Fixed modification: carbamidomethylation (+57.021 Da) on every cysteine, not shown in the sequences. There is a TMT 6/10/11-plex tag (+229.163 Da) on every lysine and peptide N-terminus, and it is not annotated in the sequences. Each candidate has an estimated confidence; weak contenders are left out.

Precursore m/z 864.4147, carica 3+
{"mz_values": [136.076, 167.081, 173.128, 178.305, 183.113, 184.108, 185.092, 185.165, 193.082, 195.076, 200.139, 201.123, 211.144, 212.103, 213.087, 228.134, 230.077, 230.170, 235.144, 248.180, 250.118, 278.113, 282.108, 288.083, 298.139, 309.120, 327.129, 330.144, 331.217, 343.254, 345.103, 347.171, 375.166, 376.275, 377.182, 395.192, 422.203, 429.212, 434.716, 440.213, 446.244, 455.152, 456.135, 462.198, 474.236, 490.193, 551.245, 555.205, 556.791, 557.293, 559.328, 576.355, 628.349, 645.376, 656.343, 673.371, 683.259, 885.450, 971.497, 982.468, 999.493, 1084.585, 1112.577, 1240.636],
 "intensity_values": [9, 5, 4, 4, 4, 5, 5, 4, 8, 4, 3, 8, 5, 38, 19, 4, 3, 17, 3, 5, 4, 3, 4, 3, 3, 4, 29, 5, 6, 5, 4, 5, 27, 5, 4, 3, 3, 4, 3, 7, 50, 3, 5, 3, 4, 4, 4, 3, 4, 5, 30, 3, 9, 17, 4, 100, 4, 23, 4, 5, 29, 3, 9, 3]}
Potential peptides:
  TDLNPDNLQGGDDLDPNYVLSS	90%
Modifications: only the fixed ones | Elemental formula: C107[13C]4H172N27[15N]O43 | Calculated monoisotopic mass: 2590.2238 Da | Precursor error: -0.6 ppm | Species: Mus musculus | Order not fixed by the main ion series: P5-D6, G10-L20
Fragment matches: 136.076 is imm. Y, 173.128 is int. LS-CO, 183.113 is int. LS-H2O, 184.108 is int. NP-CO, 185.092 is int. PD-CO, 193.082 is y2, 200.139 is int. LN-CO, 201.123 is int. LS, 212.103 is int. NP, 213.087 is int. PD, 228.134 is int. LN, 230.077 is int. DN, 230.170 is tag ion, 250.118 is int. NY-CO, 278.113 is int. NY, 288.083 is int. GDD, 327.129 is int. NPD, 331.217 is b1, 345.103 is int. GGDD, 375.166 is int. PNY, 377.182 is int. NYV, 440.213 is int. DLNP, 446.244 is b2, 474.236 is int. PNYV, 490.193 is int. DPNY, 559.328 is b3, 645.376 is a4, 656.343 is b4-NH3, 673.371 is b4, 885.450 is b6, 971.497 is a7, 982.468 is b7-NH3, 999.493 is b7, 1084.585 is a8, 1112.577 is b8, 1240.636 is b9

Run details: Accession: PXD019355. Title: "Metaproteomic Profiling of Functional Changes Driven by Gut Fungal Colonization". The origin of the sample is Mus musculus. Recorded for this sample: material: jejunal tissue. Protein cleavage by trypsin. Fragment spectra were generated by HCD and measured on Orbitrap Fusion Lumos.